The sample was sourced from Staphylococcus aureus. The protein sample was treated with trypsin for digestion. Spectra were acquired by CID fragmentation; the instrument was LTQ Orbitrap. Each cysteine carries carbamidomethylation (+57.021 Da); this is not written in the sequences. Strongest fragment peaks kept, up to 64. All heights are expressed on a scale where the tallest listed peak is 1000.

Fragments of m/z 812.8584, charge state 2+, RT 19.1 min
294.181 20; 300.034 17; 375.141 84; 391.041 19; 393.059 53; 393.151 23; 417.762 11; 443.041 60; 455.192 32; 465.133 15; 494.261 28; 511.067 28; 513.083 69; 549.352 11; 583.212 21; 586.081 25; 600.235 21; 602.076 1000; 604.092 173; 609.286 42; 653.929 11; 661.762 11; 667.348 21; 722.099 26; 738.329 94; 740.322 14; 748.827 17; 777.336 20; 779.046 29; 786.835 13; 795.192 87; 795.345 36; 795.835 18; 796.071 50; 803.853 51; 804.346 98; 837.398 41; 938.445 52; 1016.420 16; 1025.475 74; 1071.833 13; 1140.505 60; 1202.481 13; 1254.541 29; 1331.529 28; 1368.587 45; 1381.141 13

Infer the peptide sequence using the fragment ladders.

Charge 2+ and m/z 812.8584 put the neutral mass of the precursor at 1623.702 Da.

y series, C-terminal end first, starting from the mass of water plus a proton (19.018):
y2 294.181: +275.163 = a gap (could be F + K, in either order)
y4 494.261: +200.080 = a gap (could be A + E, in either order)
y5 609.286: +115.025 = D
y6 738.329: +129.043 = E
y7 837.398: +99.069 = V
y8 938.445: +101.047 = T
y9 1025.475: +87.030 = S
y10 1140.505: +115.030 = D
y11 1254.541: +114.036 = N
y12 1368.587: +114.046 = N
Delta mass, final y ion to intact peptide (MH+): 256.12 = a gap consistent with Q + Q

b ladder as read from the N-terminus, with a proton (1.007) as the base:
b 600.235: +599.228 = a gap, left open
b 1016.420: +416.185 = a gap, left open
b 1202.481: +186.061 = a gap (could be W, or A + D, or E + G, in either order)
b 1331.529: +129.048 = E
Between the last b ion and the whole peptide (MH+ - H2O): 275.17 = a gap (could be F + K, in either order)

Joining the ladders at b 1202.481 and y 494.261: 71.03 = A

From these steps alone: [256.12 Da]NNDSTVEDAE[275.163 Da].

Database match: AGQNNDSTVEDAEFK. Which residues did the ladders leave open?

256.12 = AGQ (calculated 256.117)
275.163 = FK (calculated 275.163)
Peptide mass: 1623.701 Da (calculated).

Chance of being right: 0.99
Assignments: 294.181 = y2; 494.261 = y4; 583.212 = b6-NH3; 600.235 = b6; 609.286 = y5; 738.329 = y6; 748.827 = y13(2+); 777.336 = y14(2+); 803.853 = precursor-H2O(2+); 804.346 = precursor-NH3(2+); 837.398 = y7; 938.445 = y8; 1016.420 = b10; 1025.475 = y9; 1140.505 = y10; 1202.481 = b12; 1254.541 = y11; 1331.529 = b13; 1368.587 = y12